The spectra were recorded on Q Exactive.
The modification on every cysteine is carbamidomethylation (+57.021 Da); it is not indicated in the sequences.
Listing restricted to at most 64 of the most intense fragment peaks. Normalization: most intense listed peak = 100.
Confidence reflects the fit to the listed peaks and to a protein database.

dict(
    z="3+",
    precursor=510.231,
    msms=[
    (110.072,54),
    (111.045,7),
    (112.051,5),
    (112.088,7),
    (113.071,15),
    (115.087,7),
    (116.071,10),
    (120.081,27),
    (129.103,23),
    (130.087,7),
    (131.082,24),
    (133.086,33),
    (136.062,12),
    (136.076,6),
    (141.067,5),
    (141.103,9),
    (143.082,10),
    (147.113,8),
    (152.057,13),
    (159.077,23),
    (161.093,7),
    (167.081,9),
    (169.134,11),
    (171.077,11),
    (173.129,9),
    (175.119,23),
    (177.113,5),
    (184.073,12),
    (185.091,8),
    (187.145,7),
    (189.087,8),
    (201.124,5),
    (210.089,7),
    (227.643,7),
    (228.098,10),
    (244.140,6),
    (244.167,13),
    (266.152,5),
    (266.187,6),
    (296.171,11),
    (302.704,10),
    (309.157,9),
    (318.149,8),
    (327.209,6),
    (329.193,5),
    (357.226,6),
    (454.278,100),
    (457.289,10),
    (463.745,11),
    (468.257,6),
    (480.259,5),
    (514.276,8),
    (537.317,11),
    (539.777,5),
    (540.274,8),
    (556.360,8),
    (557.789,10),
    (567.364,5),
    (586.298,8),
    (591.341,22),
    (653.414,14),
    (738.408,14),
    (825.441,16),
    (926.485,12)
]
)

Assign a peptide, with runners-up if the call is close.
ASTGSTTSFHPLS[+79.9663]R
Probability correct: 99%

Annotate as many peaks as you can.
454.278 y4-H3PO4 | 110.072 immonium H | 120.081 immonium F | 131.082 a2 | 159.077 b2 | 175.119 y1 | 591.341 y5-H3PO4 | 825.441 y7-H3PO4 | 738.408 y6-H3PO4 | 926.485 y8-H3PO4 | 463.745 y8-H3PO4²⁺ | 296.171 y5-H3PO4²⁺ | 171.077 int. ST-H2O | 557.789 y10-H3PO4²⁺ | 228.098 y3²⁺ | 514.276 y9-H3PO4²⁺ | 189.087 int. ST | 586.298 y11-H3PO4²⁺ | 112.088 immonium R-NH3 | 227.643 y4-H3PO4²⁺ | 161.093 int. ST-CO | 357.226 y3-H3PO4 | 244.140 y2-H3PO4 | 141.067 b2-H2O